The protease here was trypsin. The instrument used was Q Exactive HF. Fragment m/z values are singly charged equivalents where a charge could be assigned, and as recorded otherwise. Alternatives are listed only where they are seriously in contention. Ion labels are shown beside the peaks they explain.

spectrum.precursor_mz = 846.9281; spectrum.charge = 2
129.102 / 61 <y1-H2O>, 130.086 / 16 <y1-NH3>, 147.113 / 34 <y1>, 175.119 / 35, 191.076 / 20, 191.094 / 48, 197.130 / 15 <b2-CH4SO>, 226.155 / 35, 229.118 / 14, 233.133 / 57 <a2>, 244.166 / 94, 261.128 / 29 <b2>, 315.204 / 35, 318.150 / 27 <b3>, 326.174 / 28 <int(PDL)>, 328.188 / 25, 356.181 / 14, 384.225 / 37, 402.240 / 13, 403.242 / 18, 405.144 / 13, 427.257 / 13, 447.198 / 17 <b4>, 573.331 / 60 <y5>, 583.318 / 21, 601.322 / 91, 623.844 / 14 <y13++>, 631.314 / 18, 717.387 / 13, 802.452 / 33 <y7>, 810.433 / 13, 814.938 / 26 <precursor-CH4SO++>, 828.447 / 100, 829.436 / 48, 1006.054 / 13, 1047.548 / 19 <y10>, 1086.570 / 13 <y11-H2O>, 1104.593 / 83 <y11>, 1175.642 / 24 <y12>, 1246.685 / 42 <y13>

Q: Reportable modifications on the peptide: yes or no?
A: Yes (oxidation on M1).

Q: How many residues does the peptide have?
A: 17 amino acid residues.

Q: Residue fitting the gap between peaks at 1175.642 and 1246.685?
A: Observed 71.043, residue mass 71.037, matched to alanine (A).

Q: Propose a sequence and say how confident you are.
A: {"M[+15.9949]LGEAAGSGTTKPDLTK": "confident"}